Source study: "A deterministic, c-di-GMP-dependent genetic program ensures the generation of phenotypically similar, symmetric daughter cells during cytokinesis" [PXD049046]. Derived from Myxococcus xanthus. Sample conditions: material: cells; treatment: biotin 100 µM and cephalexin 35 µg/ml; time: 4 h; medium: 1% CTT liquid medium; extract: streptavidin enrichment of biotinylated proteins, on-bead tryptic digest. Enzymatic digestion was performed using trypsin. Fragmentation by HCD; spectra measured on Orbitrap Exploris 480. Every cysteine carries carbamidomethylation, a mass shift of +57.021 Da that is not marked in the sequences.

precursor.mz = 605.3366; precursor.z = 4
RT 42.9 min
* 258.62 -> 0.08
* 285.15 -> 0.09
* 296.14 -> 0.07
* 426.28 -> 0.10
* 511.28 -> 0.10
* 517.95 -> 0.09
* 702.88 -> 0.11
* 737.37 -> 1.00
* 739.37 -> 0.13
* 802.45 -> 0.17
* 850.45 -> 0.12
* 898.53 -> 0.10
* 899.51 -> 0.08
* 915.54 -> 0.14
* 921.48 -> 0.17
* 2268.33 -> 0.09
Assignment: LSQVFLNLVVNAAQAIPEGAAHR
Reliability: probable
Runners-up: none
Modifications: none
Monoisotopic mass: 2417.3179 Da
Mass error: -0.3 ppm
Bonds covered: 7 of 22
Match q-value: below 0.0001
Observed mass: 2417.317 Da
Residues the ladder does not order: L1-N7, V10-Q14, P17-E18, G19-R23
Annotated peaks:
mz,ion
285.15,int. VNA
511.28,y5
702.88,y14 2+
737.37,y7
802.45,b7
850.45,y8
915.54,b8
921.48,y9